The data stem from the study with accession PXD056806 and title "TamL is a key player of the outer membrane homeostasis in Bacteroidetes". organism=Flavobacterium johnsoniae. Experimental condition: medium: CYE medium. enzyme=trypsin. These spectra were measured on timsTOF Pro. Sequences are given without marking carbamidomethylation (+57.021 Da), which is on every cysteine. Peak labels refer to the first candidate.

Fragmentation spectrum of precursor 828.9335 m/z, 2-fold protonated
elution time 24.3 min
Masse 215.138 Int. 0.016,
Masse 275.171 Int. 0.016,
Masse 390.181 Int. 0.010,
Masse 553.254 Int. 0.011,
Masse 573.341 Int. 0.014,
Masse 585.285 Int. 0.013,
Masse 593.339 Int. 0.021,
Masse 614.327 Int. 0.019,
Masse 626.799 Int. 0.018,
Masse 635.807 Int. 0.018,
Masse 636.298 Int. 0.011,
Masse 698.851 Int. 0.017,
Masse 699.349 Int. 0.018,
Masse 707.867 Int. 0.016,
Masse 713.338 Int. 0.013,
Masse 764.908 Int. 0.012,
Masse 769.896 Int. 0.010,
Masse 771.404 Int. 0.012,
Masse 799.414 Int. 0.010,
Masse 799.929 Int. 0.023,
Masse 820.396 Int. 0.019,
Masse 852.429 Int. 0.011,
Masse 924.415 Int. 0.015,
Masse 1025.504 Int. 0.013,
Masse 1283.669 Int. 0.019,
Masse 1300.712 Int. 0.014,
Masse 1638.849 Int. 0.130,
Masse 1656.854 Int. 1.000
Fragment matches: 275.171: y2 +QK, 573.341: y5 +NAL, 593.339: y10++, 707.867: y12++ +ND, 585.285: b5, 713.338: b6 +Q, 1283.669: y11-NH3, 698.851: y12-H2O++, 699.349: y12-NH3++, 626.799: b11-NH3++, 215.138: a2, 1656.854: precursor
Best candidate: EINDLQKENNALQK (90%)
Calculated monoisotopic mass: 1655.8479 Da
Precursor mass error: +2.8 ppm
Intensity explained: 78%
Cleavages seen: 6 of 13
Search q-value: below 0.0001
Organism: Flavobacterium johnsoniae